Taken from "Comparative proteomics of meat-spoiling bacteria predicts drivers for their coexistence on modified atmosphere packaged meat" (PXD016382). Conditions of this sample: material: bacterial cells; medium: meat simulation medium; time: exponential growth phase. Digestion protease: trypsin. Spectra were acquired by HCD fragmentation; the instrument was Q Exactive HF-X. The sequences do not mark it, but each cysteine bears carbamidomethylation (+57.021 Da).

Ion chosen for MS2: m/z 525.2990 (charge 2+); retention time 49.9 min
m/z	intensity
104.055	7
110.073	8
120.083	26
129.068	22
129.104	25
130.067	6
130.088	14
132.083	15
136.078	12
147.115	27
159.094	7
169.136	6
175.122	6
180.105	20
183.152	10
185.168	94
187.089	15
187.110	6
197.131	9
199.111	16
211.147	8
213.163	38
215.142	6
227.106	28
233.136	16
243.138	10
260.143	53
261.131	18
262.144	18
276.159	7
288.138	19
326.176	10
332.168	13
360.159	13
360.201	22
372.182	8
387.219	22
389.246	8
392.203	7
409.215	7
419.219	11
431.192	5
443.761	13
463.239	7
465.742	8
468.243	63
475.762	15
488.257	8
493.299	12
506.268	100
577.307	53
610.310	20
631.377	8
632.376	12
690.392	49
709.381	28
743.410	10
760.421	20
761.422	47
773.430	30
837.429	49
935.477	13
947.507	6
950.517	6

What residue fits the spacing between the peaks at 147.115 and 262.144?
For a gap of 115.029, the match is aspartate (D), with residue mass 115.027.

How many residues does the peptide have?
9 residues in total.

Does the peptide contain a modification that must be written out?
Yes. What should be reported: oxidation on M3.

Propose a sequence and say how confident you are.
- VLM[Oxidation]IAPFDK, secure, 99%

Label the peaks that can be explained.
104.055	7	imm M
110.073	8	?
120.083	26	imm F
129.068	22	?
129.104	25	y1-H2O
130.067	6	?
130.088	14	y1-NH3
132.083	15	?
136.078	12	?
147.115	27	y1
159.094	7	?
169.136	6	?
175.122	6	?
180.105	20	?
183.152	10	?
185.168	94	a2
187.089	15	?
187.110	6	?
197.131	9	?
199.111	16	?
211.147	8	?
213.163	38	b2
215.142	6	?
227.106	28	?
233.136	16	internal-LM[Oxidation]-CO
243.138	10	?
260.143	53	?
261.131	18	internal-LM[Oxidation]
262.144	18	y2
276.159	7	?
288.138	19	?
326.176	10	?
332.168	13	internal-M[Oxidation]IA
360.159	13	internal-PFD
360.201	22	b3
372.182	8	?
387.219	22	y7-CH4SO^2
389.246	8	?
392.203	7	?
409.215	7	y3
419.219	11	y7^2
431.192	5	?
443.761	13	y8-CH4SO^2
463.239	7	?
465.742	8	?
468.243	63	?
475.762	15	y8^2
488.257	8	y4-H2O
493.299	12	prec-CH4SO^2
506.268	100	y4
577.307	53	y5
610.310	20	?
631.377	8	?
632.376	12	?
690.392	49	y6
709.381	28	?
743.410	10	?
760.421	20	?
761.422	47	?
773.430	30	y7-CH4SO
837.429	49	y7
935.477	13	?
947.507	6	?
950.517	6	y8
Further peaks fit a co-eluting peptide: LPEVFANMK [z=2] - b2 211.147, y3 392.203, y4 463.239, y5 610.310, y6 709.381, y8 935.477